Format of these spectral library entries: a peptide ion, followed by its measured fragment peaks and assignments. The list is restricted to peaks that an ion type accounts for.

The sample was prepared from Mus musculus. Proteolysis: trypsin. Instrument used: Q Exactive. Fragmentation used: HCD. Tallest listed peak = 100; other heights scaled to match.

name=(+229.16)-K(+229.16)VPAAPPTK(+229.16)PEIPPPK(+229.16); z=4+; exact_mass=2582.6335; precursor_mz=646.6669
M/Z;height;assignment
230.1703;55;cleaved tag
285.6944;19;y3 2+
294.2178;18;b1 2+
334.2205;21;y4 2+
343.7520;27;b2 2+
376.2755;29;y1
427.7969;30;b4 2+
463.3157;40;b5 2+
473.3286;44;y2
526.6835;7;b9 3+
570.3814;57;y3
587.4282;17;b1
602.0483;40;b11 3+
639.7432;15;b12 3+
667.4343;100;y4
686.4962;19;b2
781.4872;10;y10 2+
789.5200;9;b9 2+
830.0161;20;y11 2+
854.5870;13;b4
879.5125;14;internal PPTK(+229.16)PE
902.5677;14;b11 2+
925.6230;30;b5
959.1100;13;b12 2+
1006.6138;11;y7
END
Chance of being right: 0.99

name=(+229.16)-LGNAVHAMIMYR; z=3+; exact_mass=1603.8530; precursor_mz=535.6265
M/Z;height;assignment
110.0717;100;Imm-H
136.0759;4;Imm-Y
158.0926;4;y1-NH3
175.1191;10;y1
181.1085;4;internal HA-CO
203.0850;6;internal AM
209.1034;10;internal HA
230.1704;33;cleaved tag
316.1689;5;internal AMI
321.1558;8;y2-NH3
343.2546;4;b1
400.2759;6;b2
411.2452;8;b6 2+
446.7639;4;b7 2+
452.1969;4;y3-NH3
486.3240;6;a3
514.3190;34;b3
557.3611;21;a4
582.3076;5;y4
585.3560;44;b4
656.4296;10;a5
684.4244;24;b5
713.3474;14;y5
784.3846;23;y6
921.4435;9;y7
END
Chance of being right: 0.99

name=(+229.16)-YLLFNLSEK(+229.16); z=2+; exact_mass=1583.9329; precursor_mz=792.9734
M/Z;height;assignment
120.0811;16;Imm-F
136.0758;7;Imm-Y
230.1703;100;cleaved tag
365.2385;14;a1
376.2756;37;y1
393.2334;40;b1
478.3227;7;a2
505.3181;8;y2
506.3178;33;b2
591.4078;4;a3
592.3502;15;y3
619.4019;22;b3
705.4348;11;y4
766.4697;9;b4
819.4768;10;y5
880.5131;11;b5
966.5466;14;y6
993.5970;5;b6
1079.6302;9;y7
1192.7156;8;y8
END
Chance of being right: 0.99

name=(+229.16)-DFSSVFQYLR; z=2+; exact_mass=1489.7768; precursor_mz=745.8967
M/Z;height;assignment
101.0714;15;Imm-Q
120.0811;69;Imm-F
136.0758;33;Imm-Y
158.0926;13;y1-NH3
175.1190;57;y1
230.1703;100;cleaved tag
271.1766;10;y2-NH3
276.1343;18;internal FQ
288.2032;9;y2
345.1970;49;b1
434.2422;10;y3-NH3
464.2709;11;a2
492.2652;11;b2
579.2972;13;b3
648.3190;13;b4-H2O
666.3296;37;b4
737.4030;15;a5
765.3979;52;b5
912.4612;21;b6
999.5261;10;y8
1040.5256;23;b7
1146.5946;31;y9
END
Chance of being right: 0.99

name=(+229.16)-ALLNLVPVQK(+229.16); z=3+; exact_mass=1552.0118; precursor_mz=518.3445
M/Z;height;assignment
101.0714;2;Imm-Q
169.1336;27;internal VP-CO
197.1285;8;internal VP
228.1343;2;internal LN
230.1703;20;cleaved tag
273.2123;4;a1
301.2072;14;b1
325.1869;2;internal PVQ
350.7312;6;y4 2+
376.2756;22;y1
386.2963;4;a2
414.2913;25;b2
486.3235;3;y2-H2O
487.3078;9;y2-NH3
499.3805;3;a3
504.3342;38;y2
527.3755;29;b3
603.4026;15;y3
613.4235;8;a4
641.4183;100;b4
700.4553;50;y4
726.5074;11;a5
754.5021;31;b5
853.5703;3;b6
END
Chance of being right: 0.99

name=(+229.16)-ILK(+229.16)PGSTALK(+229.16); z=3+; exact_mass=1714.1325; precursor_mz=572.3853
M/Z;height;assignment
230.1704;100;cleaved tag
315.2595;14;a1
343.2542;24;b1
376.2759;31;y1
407.3020;15;b3 2+
456.3383;16;b2
471.3495;6;y2-H2O
489.3604;9;y2
560.3968;7;y3
578.3789;5;b7 2+
613.8964;8;b8 2+
630.4080;7;y8 2+
661.4439;4;y4
670.4389;4;b9 2+
686.9504;10;y9 2+
813.5974;4;b3
902.5511;44;y7
END
Chance of being right: 0.99